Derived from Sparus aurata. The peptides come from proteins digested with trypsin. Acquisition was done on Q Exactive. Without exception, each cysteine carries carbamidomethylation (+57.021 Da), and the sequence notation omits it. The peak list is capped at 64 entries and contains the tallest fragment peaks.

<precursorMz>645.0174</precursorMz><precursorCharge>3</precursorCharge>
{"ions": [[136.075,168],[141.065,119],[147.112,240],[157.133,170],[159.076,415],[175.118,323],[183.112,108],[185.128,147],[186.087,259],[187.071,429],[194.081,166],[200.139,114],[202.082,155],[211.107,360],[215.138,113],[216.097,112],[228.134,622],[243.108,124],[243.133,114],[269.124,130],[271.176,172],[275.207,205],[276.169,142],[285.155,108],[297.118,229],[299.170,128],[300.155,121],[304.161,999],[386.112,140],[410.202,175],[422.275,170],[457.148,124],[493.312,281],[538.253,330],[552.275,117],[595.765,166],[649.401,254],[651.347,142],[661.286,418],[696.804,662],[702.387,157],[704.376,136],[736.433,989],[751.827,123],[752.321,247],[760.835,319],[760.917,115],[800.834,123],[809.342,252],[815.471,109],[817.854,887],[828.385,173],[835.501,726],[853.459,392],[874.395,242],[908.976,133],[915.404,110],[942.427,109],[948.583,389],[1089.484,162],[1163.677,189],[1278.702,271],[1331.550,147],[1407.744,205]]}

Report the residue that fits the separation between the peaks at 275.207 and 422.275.
Between the peaks lies a gap of 147.068, matching phenylalanine (F), for which the residue mass is 147.068.

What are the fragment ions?
147.112,y1
186.087,GGA internal
200.139,a2
211.107,b2-NH3
228.134,b2
243.108,QGG internal
275.207,y2
285.155,b3
299.170,GGAL internal
422.275,y3
493.312,y4
649.401,y6
704.376,y13(2+)
736.433,y7
760.917,y14(2+)
835.501,y8
853.459,y17(2+)
908.976,y18-NH3(2+)
948.583,y9
1163.677,y11
1278.702,y12
1407.744,y13

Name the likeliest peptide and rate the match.
VQGGALEDSQLVSGVAFKK
Certainty: 0.99
Close rivals: -